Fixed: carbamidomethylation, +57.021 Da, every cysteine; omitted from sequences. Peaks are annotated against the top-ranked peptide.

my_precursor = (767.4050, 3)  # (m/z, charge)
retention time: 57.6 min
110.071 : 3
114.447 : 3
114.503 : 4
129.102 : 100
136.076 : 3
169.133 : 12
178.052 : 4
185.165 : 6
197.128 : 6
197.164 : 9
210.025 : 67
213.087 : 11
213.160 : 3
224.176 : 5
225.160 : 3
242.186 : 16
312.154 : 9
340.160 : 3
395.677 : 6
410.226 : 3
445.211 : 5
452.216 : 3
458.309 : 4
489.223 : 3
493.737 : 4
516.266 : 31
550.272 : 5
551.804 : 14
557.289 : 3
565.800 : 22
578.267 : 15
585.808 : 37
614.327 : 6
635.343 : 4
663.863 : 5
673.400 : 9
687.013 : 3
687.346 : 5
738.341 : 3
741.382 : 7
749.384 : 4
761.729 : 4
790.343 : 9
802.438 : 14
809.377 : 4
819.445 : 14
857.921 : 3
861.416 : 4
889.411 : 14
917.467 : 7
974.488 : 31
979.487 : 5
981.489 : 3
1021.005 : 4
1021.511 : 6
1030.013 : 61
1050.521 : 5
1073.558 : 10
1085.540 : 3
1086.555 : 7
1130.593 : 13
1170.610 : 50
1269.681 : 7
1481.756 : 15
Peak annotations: immonium H (110.071) | VP-28 internal (169.133) | VP internal (197.128) | PD internal (213.087) | y2-18 (213.160) | b2-18 (224.176) | b2-17 (225.160) | b2 (242.186) | PDV internal (312.154) | PNQ internal (340.160) | b7^2 (410.226) | y4 (458.309) | b9^2 (516.266) | b10-17^2 (557.289) | b10^2 (565.800) | PNQTH internal (578.267) | y11^2 (585.808) | b11^2 (614.327) | y12^2 (635.343) | b12^2 (663.863) | y6 (673.400) | y19^3 (687.013) | y19^3+i (687.346) | y14^2 (741.382) | prec-17^3 (761.729) | y7 (802.438) | b7 (819.445) | b16^2 (857.921) | y8 (917.467) | y9 (974.488) | y18^2 (981.489) | y19-18^2 (1021.005) | y19-18^2+i (1021.511) | y19^2 (1030.013) | y10 (1073.558) | y20^2 (1086.555) | b10 (1130.593) | y11 (1170.610) | y12 (1269.681) | y14 (1481.756)
Potential peptides:
1) KLPNQTHPDVPVGDESQARVL, 99%
Modifications: none; Elemental formula: C99H162N30O33; Mass error: +0.5 ppm; Matched intensity: 62%; Organism: Homo sapiens; Order not shown by the fragments: N4-H7, P8-D9, A18-L21

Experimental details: Source organism: Homo sapiens. Recorded for this sample: material: prefrontal cortex, sarkosyl-insoluble filament extract; clinical group: FTLD-TDP type C; extract: sarkosyl-insoluble, chymotrypsin digest; fraction: 2. Cleaved with chymotrypsin. The instrument was Q Exactive Plus, and the fragmentation method was HCD.